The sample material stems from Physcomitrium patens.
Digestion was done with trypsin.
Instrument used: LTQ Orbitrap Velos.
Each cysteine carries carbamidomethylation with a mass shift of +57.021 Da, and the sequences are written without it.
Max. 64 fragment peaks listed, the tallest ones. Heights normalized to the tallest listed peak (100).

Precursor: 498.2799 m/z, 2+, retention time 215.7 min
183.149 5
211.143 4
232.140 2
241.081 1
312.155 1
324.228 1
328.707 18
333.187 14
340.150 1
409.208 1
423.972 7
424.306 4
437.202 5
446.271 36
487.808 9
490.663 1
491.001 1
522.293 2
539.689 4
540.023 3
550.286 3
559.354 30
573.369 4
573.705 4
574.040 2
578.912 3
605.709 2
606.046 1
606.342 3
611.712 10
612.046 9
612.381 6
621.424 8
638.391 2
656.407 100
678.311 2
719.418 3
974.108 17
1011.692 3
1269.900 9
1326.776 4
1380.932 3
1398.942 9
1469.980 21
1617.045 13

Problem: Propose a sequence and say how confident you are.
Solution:
1. (pyro)-QEVPLITGR: 99%

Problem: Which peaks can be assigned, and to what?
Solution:
  183.15 internal PL-CO
  211.14 internal PL
  232.14 y2
  241.08 b2
  312.16 a3
  324.23 internal PLI
  328.71 y6(2+)
  333.19 y3
  340.15 b3
  409.21 a4
  437.20 b4
  446.27 y4
  522.29 a5
  550.29 b5
  559.35 y5
  638.39 y6-H2O
  656.41 y6